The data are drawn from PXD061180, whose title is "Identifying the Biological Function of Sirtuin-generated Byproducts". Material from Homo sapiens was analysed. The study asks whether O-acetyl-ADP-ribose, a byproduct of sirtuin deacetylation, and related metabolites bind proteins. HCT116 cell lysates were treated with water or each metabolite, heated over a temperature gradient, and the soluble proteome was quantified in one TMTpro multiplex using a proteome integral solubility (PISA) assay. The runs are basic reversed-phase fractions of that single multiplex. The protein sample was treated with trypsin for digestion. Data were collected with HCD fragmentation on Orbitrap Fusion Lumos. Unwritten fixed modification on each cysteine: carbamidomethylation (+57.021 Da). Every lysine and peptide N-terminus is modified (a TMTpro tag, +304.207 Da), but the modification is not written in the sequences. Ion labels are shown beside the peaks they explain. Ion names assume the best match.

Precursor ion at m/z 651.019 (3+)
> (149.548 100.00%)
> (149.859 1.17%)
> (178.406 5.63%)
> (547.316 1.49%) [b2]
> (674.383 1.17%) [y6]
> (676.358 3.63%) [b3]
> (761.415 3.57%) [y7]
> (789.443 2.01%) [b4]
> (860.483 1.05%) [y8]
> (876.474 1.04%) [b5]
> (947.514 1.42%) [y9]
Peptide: NQELSQSVSSTTRPL
Confidence in the match: 90%
Other candidates: none close
Molecular formula: C75[13C]7H140N22[15N]2O30
Calculated mass: 1950.0343 Da
Share of listed intensity explained: 13%
Bond coverage: 8 of 14
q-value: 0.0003
Species: Homo sapiens
Neutral mass: 1950.035 Da
Order not fixed by the main ion series: N1-Q2, S10-L15